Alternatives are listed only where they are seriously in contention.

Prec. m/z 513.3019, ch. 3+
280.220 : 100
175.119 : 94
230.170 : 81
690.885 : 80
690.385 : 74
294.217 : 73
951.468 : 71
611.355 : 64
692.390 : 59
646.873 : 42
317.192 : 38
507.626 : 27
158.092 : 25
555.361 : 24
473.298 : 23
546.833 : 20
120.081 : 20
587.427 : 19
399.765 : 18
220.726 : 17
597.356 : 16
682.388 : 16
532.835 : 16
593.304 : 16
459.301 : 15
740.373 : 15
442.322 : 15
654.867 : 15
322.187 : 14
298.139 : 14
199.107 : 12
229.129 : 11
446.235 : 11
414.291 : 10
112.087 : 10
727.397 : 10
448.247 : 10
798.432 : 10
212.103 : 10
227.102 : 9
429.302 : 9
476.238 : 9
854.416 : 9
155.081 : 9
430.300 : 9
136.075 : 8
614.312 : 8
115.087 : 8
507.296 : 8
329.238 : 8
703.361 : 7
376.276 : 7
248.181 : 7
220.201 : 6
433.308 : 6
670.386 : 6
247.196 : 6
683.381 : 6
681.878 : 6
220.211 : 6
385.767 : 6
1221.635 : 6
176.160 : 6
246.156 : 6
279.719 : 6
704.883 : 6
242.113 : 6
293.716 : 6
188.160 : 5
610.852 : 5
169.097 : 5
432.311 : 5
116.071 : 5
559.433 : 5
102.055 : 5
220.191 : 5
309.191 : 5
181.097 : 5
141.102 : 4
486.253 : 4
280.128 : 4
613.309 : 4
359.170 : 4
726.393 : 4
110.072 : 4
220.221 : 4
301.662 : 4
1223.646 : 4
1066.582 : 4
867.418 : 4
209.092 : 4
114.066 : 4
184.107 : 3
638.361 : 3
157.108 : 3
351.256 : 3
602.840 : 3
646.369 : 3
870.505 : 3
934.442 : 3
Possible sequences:
* (tmt)-K(tmt)PNFFEAAR - very strong, 99%
Modifications: a TMT 6/10/11-plex tag on the N-terminus and a TMT 6/10/11-plex tag on K1
Mass error: +1.3 ppm
Share of listed intensity explained: 49%
Backbone bonds with an ion: 8 of 8
Protein's organism: Oceanidesulfovibrio marinus
Ion assignments:
102.06	immonium E
112.09	immonium R-17
120.08	immonium F
157.11	y1-18
158.09	y1-17
175.12	y1
184.11	internal PN-28
212.10	internal PN
229.13	y2-17
230.17	intact tag
246.16	y2
294.22	b1^2+
317.19	y3
359.17	internal PNF
399.77	b3^2+
446.24	y4
473.30	b4^2+
476.24	y8^2+
507.30	precursor-18^3+
507.63	precursor-17^3+
546.83	b5^2+
559.43	a1
587.43	b1
593.30	y5
602.84	b6-17^2+
611.36	b6^2+
638.36	b7-17^2+
646.87	b7^2+
682.39	b8^2+
740.37	y6
854.42	y7
934.44	y8-17
951.47	y8

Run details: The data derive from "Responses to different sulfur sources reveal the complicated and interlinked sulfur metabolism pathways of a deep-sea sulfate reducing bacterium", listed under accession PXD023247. The sample analysed here came from Oceanidesulfovibrio marinus. Sample conditions: run type: fraction series; strain: CS1; material: cells. Digestion: trypsin. Mass spectrometer Q Exactive Plus, fragmentation HCD.